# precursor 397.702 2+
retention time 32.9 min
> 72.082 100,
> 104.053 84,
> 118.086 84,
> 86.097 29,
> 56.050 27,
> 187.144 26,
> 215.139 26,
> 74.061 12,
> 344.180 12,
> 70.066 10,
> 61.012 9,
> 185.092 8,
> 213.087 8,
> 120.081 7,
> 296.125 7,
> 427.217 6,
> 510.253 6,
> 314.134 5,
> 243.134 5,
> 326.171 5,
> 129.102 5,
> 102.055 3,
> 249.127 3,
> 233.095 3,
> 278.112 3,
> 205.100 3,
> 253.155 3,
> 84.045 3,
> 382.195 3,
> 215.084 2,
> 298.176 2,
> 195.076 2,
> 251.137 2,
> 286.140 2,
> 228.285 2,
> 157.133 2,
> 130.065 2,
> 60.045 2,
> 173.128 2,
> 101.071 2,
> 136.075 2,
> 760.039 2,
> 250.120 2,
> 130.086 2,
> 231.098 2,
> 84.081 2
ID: TLETTMV
How sure: 0.75
Alternative assignments: something else, 0.25
Neutral mass: 793.389 Da
Peak labels:
m/z 72.082: V immonium
m/z 74.061: a(1)
m/z 84.045: E-H2O immonium
m/z 86.097: L/I immonium
m/z 102.055: E immonium
m/z 104.053: M immonium
m/z 118.086: y(1)
m/z 187.144: a(2)
m/z 205.100: int TM-CO
m/z 213.087: int ET-H2O
m/z 215.084: int TM-H2O
m/z 215.139: b(2)
m/z 231.098: int ET
m/z 233.095: int TM
m/z 243.134: int LE
m/z 249.127: y(2)
m/z 326.171: b(3)-H2O
m/z 344.180: b(3)
m/z 427.217: b(4)-H2O

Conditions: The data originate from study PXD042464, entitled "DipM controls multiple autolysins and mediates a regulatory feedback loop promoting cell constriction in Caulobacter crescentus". Species sampled: Caulobacter vibrioides. Sample details: strain: NA1000 derivative; material: cells; extract: anti-FLAG co-immunoprecipitation after formaldehyde crosslinking. Enzyme used for proteolysis: trypsin. Data were collected with HCD fragmentation on Q Exactive Plus.